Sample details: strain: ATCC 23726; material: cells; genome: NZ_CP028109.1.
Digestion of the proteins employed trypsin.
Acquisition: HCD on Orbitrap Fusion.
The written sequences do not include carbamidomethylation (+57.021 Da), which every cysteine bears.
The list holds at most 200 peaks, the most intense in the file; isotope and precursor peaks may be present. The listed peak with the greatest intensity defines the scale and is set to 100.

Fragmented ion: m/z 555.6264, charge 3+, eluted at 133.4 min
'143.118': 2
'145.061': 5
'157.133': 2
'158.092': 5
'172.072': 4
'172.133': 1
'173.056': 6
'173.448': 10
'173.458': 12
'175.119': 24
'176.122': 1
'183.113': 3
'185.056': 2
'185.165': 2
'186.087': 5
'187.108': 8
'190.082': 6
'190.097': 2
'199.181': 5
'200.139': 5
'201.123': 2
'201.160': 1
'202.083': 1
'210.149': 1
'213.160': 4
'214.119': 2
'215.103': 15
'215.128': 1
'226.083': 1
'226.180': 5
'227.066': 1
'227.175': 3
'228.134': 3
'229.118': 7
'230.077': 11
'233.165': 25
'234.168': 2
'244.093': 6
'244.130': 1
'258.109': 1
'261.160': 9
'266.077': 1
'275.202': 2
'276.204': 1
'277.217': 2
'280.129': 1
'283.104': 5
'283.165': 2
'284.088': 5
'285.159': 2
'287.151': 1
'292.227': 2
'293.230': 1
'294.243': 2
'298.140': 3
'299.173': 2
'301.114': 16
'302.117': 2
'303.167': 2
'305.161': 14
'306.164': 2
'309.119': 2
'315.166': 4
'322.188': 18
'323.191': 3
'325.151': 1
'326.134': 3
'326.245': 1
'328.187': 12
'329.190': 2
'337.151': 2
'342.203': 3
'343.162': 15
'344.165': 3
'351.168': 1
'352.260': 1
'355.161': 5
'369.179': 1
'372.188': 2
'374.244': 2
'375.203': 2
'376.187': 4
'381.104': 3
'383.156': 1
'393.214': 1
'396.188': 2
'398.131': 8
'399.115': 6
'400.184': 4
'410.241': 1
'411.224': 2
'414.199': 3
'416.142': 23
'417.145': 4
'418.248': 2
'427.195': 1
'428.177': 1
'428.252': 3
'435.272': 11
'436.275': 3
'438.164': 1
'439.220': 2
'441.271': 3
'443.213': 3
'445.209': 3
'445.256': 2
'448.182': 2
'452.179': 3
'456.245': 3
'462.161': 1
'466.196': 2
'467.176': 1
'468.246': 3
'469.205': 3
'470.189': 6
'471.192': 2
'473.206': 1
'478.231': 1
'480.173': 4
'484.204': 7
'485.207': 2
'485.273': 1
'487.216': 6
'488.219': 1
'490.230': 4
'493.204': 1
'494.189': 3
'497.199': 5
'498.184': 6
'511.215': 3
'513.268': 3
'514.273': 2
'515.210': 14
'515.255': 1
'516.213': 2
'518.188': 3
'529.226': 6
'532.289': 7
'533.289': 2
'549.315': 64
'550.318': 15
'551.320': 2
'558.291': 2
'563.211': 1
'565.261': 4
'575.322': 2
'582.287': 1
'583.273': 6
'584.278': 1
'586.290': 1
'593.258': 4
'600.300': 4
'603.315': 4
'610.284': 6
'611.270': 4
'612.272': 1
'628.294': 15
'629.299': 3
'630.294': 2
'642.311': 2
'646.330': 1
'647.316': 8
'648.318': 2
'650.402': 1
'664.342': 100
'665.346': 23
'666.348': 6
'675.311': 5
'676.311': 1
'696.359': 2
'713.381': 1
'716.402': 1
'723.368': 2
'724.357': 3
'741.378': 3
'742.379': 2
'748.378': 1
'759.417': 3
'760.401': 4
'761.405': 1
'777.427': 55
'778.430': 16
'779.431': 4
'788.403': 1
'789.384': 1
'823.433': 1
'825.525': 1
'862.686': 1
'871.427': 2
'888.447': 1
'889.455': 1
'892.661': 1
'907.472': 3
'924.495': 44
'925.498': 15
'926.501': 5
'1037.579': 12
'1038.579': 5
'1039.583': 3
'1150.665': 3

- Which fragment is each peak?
  y1 +R (175.119) | y2 +F (322.188) | y3 +I (435.272) | y4 +N (549.315) | y5 +D (664.342) | y6 +I (777.427) | y7 +F (924.495) | y8 +L (1037.579) | y9 +L (1150.665) | b2 +DG (173.056) | b3 +Q (301.114) | b4 +D (416.142) | b5 +V (515.210) | b6 +L (628.294) | b7 +L (741.378) | b8 +F (888.447) | y1-NH3 (158.092) | y2-NH3 (305.161) | y3-NH3 (418.248) | y4-NH3 (532.289) | y5-H2O (646.330) | y5-NH3 (647.316) | y6-H2O (759.417) | y6-NH3 (760.401) | y7-NH3 (907.472) | b3-H2O (283.104) | b3-NH3 (284.088) | b4-H2O (398.131) | b4-NH3 (399.115) | b5-H2O (497.199) | b5-NH3 (498.184) | b6-H2O (610.284) | b6-NH3 (611.270) | b7-H2O (723.368) | b7-NH3 (724.357) | b8-NH3 (871.427) | a2 (145.061) | a5 (487.216) | a6 (600.300) | a7 (713.381) | internal VL-CO (185.165) | internal GQ (186.087) | internal DV-CO (187.108) | internal LL-CO (199.181) | internal NI-CO (200.139) | internal ID-CO (201.123) | internal DN-CO (202.083) | internal VL (213.160) | internal DV (215.103) | internal LL (227.175) | internal NI (228.134) | internal ID (229.118) | internal DN (230.077) | internal LF-CO (233.165) | internal QD (244.093) | internal LF (261.160) | internal VLL (326.245) | internal DVL (328.187) | internal QDV (343.162) | internal LLF (374.244) | internal NIF (375.203) | internal FID (376.187) | internal GQDV (400.184) | internal DVLL (441.271) | internal QDVL (456.245) | internal FIDN (490.230) | y1 M+1 (176.122) | internal LF-CO M+1 (234.168) | b3 M+1 (302.117) | y2-NH3 M+1 (306.164) | y2 M+1 (323.191) | internal DVL M+1 (329.190) | internal QDV M+1 (344.165) | b4 M+1 (417.145) | y3 M+1 (436.275) | a5 M+1 (488.219) | b5 M+1 (516.213) | y4-NH3 M+1 (533.289) | y4 M+1 (550.318) | y4 M+2 (551.320) | b6-NH3 M+1 (612.272) | b6 M+1 (629.299) | y5-NH3 M+1 (648.318) | y5 M+1 (665.346) | y5 M+2 (666.348) | b7 M+1 (742.379) | y6-NH3 M+1 (761.405) | y6 M+1 (778.430) | y6 M+2 (779.431) | b8 M+1 (889.455) | y7 M+1 (925.498) | y7 M+2 (926.501) | y8 M+1 (1038.579) | y8 M+2 (1039.583)

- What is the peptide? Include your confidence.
  - DGQDVLLFIDNIFR (0.99)

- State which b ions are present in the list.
  b2, b3, b4, b5, b6, b7 and b8.

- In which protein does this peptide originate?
  ATP synthase subunit beta (atpD, Q8RGE2), residues 234 to 247.

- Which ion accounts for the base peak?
  What appears at m/z 664.342 is y5, namely the last 5 residues (DNIFR), charge 1+.